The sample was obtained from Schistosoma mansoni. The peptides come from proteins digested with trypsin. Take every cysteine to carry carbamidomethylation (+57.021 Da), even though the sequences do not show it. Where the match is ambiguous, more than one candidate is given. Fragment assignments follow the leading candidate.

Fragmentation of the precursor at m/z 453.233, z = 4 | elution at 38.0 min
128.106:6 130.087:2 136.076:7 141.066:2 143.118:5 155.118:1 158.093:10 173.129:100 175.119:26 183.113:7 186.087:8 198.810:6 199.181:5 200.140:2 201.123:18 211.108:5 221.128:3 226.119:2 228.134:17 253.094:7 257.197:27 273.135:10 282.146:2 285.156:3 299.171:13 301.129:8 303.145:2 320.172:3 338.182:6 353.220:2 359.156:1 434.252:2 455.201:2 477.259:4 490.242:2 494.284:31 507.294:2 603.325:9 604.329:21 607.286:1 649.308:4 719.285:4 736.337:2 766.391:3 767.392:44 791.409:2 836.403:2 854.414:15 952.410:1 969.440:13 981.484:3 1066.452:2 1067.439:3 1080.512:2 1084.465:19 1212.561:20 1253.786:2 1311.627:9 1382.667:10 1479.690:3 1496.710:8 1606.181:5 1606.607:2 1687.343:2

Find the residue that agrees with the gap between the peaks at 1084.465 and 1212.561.
Taking the difference yields 128.096, in agreement with lysine (K), residue mass 128.095.

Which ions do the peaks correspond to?
175.119 y(1) | 494.284 y(3) | 854.414 y(7) | 969.440 y(8) | 1084.465 y(9) | 1212.561 y(10) | 1311.627 y(11) | 1382.667 y(12) | 1496.710 y(13) | 201.123 b(2) | 1479.690 b(14) | 158.093 y(1)-NH3 | 477.259 y(3)-NH3 | 649.308 y(5)-NH3 | 736.337 y(6)-NH3 | 836.403 y(7)-H2O | 952.410 y(8)-NH3 | 1066.452 y(9)-H2O | 1067.439 y(9)-NH3 | 183.113 b(2)-H2O | 173.129 a(2) | 186.087 int. NA | 200.140 int. LN-CO | 228.134 int. LN | 285.156 int. NAV | 299.171 int. LNA | 320.172 int. YR | 359.156 int. KDD | 136.076 imm(Y)

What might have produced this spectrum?
SLLNAVKDDTSGDYRR - 99%

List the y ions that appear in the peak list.
y1, y3, y7, y8, y9, y10, y11, y12 and y13.

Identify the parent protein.
Annexin B22 (Smp_074150, C4QH88), residues 336 to 351 (not unique: other genes encoding it, 1).